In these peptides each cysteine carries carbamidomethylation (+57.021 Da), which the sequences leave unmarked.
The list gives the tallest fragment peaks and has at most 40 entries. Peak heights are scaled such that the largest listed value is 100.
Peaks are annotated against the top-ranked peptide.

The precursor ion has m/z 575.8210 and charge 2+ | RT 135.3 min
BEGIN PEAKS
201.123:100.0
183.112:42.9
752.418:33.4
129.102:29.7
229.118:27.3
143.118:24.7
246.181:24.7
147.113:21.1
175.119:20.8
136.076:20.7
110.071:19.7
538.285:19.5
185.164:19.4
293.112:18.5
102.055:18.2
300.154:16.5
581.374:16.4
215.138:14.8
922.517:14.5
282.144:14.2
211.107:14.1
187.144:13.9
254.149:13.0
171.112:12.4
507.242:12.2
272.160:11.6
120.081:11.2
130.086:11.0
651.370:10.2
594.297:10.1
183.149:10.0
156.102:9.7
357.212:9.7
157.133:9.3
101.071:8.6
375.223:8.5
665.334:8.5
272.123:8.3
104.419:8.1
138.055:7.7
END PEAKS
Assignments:
147.113: y1 +K
246.181: y2 +V
375.223: y3 +E
538.285: y4 +Y
651.370: y5 +I
752.418: y6 +T
922.517: y8 +AV
229.118: b2 +EV
300.154: b3 +A
129.102: y1-18
130.086: y1-17
357.212: y3-18
211.107: b2-18
282.144: b3-18
102.055: a1
201.123: a2
272.160: a3
143.118: internal VA-28
171.112: internal VA
187.144: internal TI-28
215.138: internal TI
293.112: internal YE
507.242: internal TIYE
136.076: imm. Y
Sequences that fit:
* EVAVTIYEVK: almost certain
PTMs: none | Calculated mass: 1149.6281 Da | Precursor error: -0.6 ppm | Matched intensity: 69% | Backbone bonds with an ion: 8 of 9 | Protein: Receptor family ligand-binding protein (L490_1822, A0ABR4RCL6) | Location: 389-398 | Taxon: Bordetella bronchiseptica | Residues the ladder does not order: E1-V2

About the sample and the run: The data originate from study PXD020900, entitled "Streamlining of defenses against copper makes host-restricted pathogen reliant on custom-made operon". Sample origin: Bordetella bronchiseptica. Sample details: material: cells; medium: Stainer-Scholte medium. The peptides come from proteins digested with trypsin. Run on Q Exactive.